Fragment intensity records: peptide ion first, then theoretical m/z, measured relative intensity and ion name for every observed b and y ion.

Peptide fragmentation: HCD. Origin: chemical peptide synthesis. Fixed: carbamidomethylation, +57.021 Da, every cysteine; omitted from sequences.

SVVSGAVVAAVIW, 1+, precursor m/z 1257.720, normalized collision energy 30
[
1. 501.267; I=94 "b_6+"
2. 600.335; I=100 "b_7+"
3. 699.404; I=56 "b_8+"
4. 770.441; I=64 "b_9+"
5. 841.478; I=100 "b_10+"
6. 940.546; I=30 "b_11+"
]

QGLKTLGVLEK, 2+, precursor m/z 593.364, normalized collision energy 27
[
1. 147.113; I=99 "y_1+"
2. 186.087; I=20 "b_2+"
3. 276.155; I=62 "y_2+"
4. 299.171; I=50 "b_3+"
5. 389.239; I=52 "y_3+"
6. 399.248; I=4 "b_8++"
7. 427.266; I=5 "b_4+"
8. 444.282; I=13 "y_8++"
9. 488.308; I=6 "y_4+"
10. 500.824; I=13 "y_9++"
11. 520.311; I=13 "b_10++"
12. 528.314; I=4 "b_5+"
13. 529.334; I=27 "y_10++"
14. 545.329; I=45 "y_5+"
15. 641.398; I=5 "b_6+"
16. 658.413; I=42 "y_6+"
17. 698.420; I=5 "b_7+"
18. 759.461; I=100 "y_7+"
19. 887.556; I=42 "y_8+"
20. 910.572; I=24 "b_9+"
21. 1000.640; I=11 "y_9+"
22. 1039.615; I=22 "b_10+"
]

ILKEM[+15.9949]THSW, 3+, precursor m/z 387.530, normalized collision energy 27
[
1. 205.097; I=16 "y_1+"
2. 227.175; I=4 "b_2+"
3. 292.129; I=26 "y_2+"
4. 429.188; I=5 "y_3+"
5. 435.231; I=2 "b_7++"
6. 467.708; I=50 "y_7++"
7. 478.747; I=2 "b_8++"
8. 524.250; I=100 "y_8++"
9. 530.236; I=4 "y_4+"
10. 677.271; I=4 "y_5+"
11. 806.314; I=19 "y_6+"
12. 934.409; I=2 "y_7+"
]

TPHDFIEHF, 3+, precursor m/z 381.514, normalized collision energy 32
[
1. 166.086; I=22 "y_1+"
2. 226.100; I=4 "b_4++"
3. 303.145; I=100 "y_2+"
4. 336.167; I=8 "b_3+"
5. 432.188; I=44 "y_3+"
6. 451.194; I=21 "b_4+"
7. 472.717; I=42 "y_7++"
8. 521.243; I=8 "y_8++"
9. 545.272; I=20 "y_4+"
10. 598.262; I=10 "b_5+"
11. 692.340; I=15 "y_5+"
12. 711.346; I=5 "b_6+"
13. 807.367; I=29 "y_6+"
14. 944.426; I=9 "y_7+"
]

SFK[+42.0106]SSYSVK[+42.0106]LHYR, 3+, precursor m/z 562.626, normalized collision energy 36
[
1. 175.119; I=27 "y_1+"
2. 235.108; I=16 "b_2+"
3. 238.124; I=8 "y_3++"
4. 338.182; I=39 "y_2+"
5. 379.719; I=14 "y_5++"
6. 405.213; I=36 "b_3+"
7. 429.253; I=8 "y_6++"
8. 472.769; I=18 "y_7++"
9. 475.241; I=67 "y_3+"
10. 554.301; I=16 "y_8++"
11. 588.325; I=69 "y_4+"
12. 597.817; I=14 "y_9++"
13. 641.333; I=16 "y_10++"
14. 726.386; I=10 "y_11++"
15. 758.431; I=100 "y_5+"
16. 857.499; I=40 "y_6+"
17. 944.531; I=92 "y_7+"
18. 1107.595; I=31 "y_8+"
19. 1194.627; I=26 "y_9+"
20. 1281.659; I=24 "y_10+"
]

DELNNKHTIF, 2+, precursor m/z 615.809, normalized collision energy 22
[
1. 166.086; I=8 "y_1+"
2. 245.077; I=14 "b_2+"
3. 279.170; I=11 "y_2+"
4. 358.161; I=6 "b_3+"
5. 380.218; I=3 "y_3+"
6. 426.204; I=2 "b_7++"
7. 472.204; I=3 "b_4+"
8. 476.728; I=40 "b_8++"
9. 493.775; I=18 "y_8++"
10. 517.277; I=4 "y_4+"
11. 533.270; I=100 "b_9++"
12. 558.296; I=13 "y_9++"
13. 645.372; I=2 "y_5+"
14. 759.415; I=4 "y_6+"
15. 873.458; I=9 "y_7+"
16. 952.448; I=15 "b_8+"
]

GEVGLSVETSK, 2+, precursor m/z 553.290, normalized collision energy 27
[
1. 147.113; I=1 "y_1+"
2. 187.071; I=44 "b_2+"
3. 234.145; I=3 "y_2+"
4. 286.140; I=12 "b_3+"
5. 335.193; I=7 "y_3+"
6. 343.161; I=8 "b_4+"
7. 382.213; I=4 "y_7++"
8. 456.245; I=5 "b_5+"
9. 460.258; I=20 "y_9++"
10. 464.235; I=8 "y_4+"
11. 543.277; I=2 "b_6+"
12. 563.304; I=13 "y_5+"
13. 650.336; I=56 "y_6+"
14. 763.420; I=20 "y_7+"
15. 820.441; I=100 "y_8+"
16. 919.509; I=30 "y_9+"
]

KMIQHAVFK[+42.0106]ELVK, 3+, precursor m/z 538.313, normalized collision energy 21
[
1. 147.113; I=7 "y_1+"
2. 246.181; I=3 "y_2+"
3. 319.676; I=23 "b_5++"
4. 355.194; I=58 "b_6++"
5. 403.245; I=8 "y_6++"
6. 404.729; I=44 "b_7++"
7. 452.779; I=6 "y_7++"
8. 478.263; I=6 "b_8++"
9. 488.308; I=10 "y_4+"
10. 501.285; I=2 "b_4+"
11. 556.827; I=9 "y_9++"
12. 620.856; I=2 "y_10++"
13. 627.837; I=13 "b_10++"
14. 638.344; I=13 "b_5+"
15. 658.413; I=9 "y_5+"
16. 677.398; I=34 "y_11++"
17. 684.379; I=13 "b_11++"
18. 709.381; I=6 "b_6+"
19. 733.913; I=13 "b_12++"
20. 742.918; I=100 "y_12++"
21. 805.482; I=45 "y_6+"
22. 904.550; I=33 "y_7+"
23. 975.587; I=12 "y_8+"
]

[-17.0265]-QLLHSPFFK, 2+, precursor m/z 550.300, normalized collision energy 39
[
1. 147.113; I=95 "y_1+"
2. 225.123; I=5 "b_2+"
3. 294.181; I=85 "y_2+"
4. 381.700; I=37 "y_6++"
5. 438.242; I=4 "y_7++"
6. 441.250; I=16 "y_3+"
7. 475.266; I=80 "b_4+"
8. 538.302; I=48 "y_4+"
9. 562.298; I=100 "b_5+"
10. 625.334; I=39 "y_5+"
11. 659.351; I=14 "b_6+"
12. 762.393; I=10 "y_6+"
13. 806.420; I=24 "b_7+"
14. 875.477; I=2 "y_7+"
15. 953.488; I=2 "b_8+"
]

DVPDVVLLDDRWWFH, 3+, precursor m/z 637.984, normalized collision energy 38
[
1. 156.077; I=100 "y_1+"
2. 215.103; I=26 "b_2+"
3. 303.145; I=23 "y_2+"
4. 312.155; I=59 "b_3+"
5. 416.206; I=4 "y_5++"
6. 473.720; I=9 "y_6++"
7. 489.224; I=3 "y_3+"
8. 587.775; I=6 "y_8++"
9. 644.317; I=14 "y_9++"
10. 693.851; I=7 "y_10++"
11. 743.385; I=3 "y_11++"
12. 800.899; I=3 "y_12++"
13. 831.405; I=6 "y_5+"
14. 946.432; I=15 "y_6+"
15. 1061.459; I=17 "y_7+"
16. 1174.543; I=24 "y_8+"
17. 1287.627; I=20 "y_9+"
18. 1386.695; I=5 "y_10+"
]